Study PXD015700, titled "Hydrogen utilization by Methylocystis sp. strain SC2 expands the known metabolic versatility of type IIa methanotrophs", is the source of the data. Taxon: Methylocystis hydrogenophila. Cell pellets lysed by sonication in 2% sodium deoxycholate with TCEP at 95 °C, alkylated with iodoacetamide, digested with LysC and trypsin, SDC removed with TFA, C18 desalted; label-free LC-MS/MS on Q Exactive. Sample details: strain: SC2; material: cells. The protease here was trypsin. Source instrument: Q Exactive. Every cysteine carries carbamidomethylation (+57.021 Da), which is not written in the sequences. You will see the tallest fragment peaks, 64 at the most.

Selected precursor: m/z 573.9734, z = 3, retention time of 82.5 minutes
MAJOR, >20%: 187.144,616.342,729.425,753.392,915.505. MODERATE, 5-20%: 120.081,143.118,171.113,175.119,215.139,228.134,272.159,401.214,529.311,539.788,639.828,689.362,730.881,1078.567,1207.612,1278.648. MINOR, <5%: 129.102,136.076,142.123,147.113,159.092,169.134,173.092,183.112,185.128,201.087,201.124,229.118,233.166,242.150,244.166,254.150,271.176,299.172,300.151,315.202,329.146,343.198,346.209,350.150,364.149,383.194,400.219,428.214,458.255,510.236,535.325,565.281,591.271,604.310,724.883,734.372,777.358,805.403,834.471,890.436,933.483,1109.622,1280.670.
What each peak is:
y1+ +R	175.119
y3+ +PE	401.214
y4+ +K	529.311
y5+ +S	616.342
y6+ +L	729.425
y7+ +W	915.505
y7++	458.255
y8+ +Y	1078.567
y8++	539.788
y9+ +E	1207.612
y9++	604.310
y10+ +A	1278.648
y10++	639.828
y11++ +V	689.362
y12++ +A	724.883
y13++ +G	753.392
b2+ +TL	215.139
b3+ +G	272.159
b4+ +A	343.198
b8+	805.403
b3-H2O+	254.150
a2+	187.144
a3+	244.166
a4+	315.202
int. LG-CO	143.118
int. LG	171.113
int. AE-CO	173.092
int. LS-H2O	183.112
int. AE	201.087
int. LS	201.124
int. GAV	228.134
int. LGA	242.150
int. GAVA	299.172
int. YW	350.150
int. AEY	364.149
imm Y	136.076
imm W	159.092
Peptide matches: {"TLGAVAEYWLSKPER": "99%"}
Chemical formula: C79H122N20O23; Backbone bonds with an ion: 12 of 14; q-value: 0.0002; Precursor neutral mass: 1718.898 Da; Stretches of unproven order: T1-L2, P13-E14